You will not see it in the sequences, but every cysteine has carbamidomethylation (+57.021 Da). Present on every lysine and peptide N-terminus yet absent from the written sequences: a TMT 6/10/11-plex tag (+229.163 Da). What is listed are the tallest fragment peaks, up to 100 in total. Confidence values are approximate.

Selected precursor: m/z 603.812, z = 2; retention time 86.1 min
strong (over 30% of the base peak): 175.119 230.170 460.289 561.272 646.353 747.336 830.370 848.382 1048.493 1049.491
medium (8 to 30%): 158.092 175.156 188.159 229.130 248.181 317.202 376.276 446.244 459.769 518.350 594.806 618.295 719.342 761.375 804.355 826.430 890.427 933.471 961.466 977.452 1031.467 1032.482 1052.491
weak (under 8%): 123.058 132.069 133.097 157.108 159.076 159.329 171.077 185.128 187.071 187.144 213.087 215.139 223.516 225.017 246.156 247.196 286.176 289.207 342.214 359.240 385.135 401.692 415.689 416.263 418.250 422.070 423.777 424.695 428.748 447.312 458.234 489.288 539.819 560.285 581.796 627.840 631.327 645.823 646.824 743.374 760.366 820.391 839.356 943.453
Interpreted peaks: y1 = 175.119, y2 = 246.156, y3 = 359.240, y4 = 460.289, y6 = 646.353, y7 = 761.375, y8 = 890.427, b1 = 317.202, b2 = 446.244, b3 = 561.272, b4 = 618.295, b5 = 747.336, b6 = 848.382, b7 = 961.466, y1-18 = 157.108, y1-17 = 158.092, y2-17 = 229.130, y3-17 = 342.214, y7-18 = 743.374, b6-18 = 830.370, b7-18 = 943.453, a1 = 289.207, a2 = 418.250, a5 = 719.342, a6 = 820.391, a7 = 933.471, parent-18(2+) = 594.806, int. GE-28 = 159.076, int. LA = 185.128, int. GE = 187.071, int. TL-28 = 187.144, int. TL = 215.139, int. TLA = 286.176, cleaved tag = 230.170
What it could be: {"SEDGETLAR": 0.99}
Modified residues: only the fixed ones; Calculated mass: 1205.6091 Da; Explained intensity: 65%; Cleavages seen: 8 of 8; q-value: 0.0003; From protein: Ras-related protein Rab-37 (RAB37, Q96AX2); Location: 155-163; Species: Homo sapiens

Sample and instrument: The sample is from Homo sapiens. Recorded for this sample: material: lung tissue; clinical group: never-smoker lung adenocarcinoma without EGFR or ALK alteration; extract: tryptic peptides, high-pH reversed-phase fraction, global proteome; fraction: 20. Proteins were digested with trypsin. Spectra from Q Exactive, fragmentation method HCD.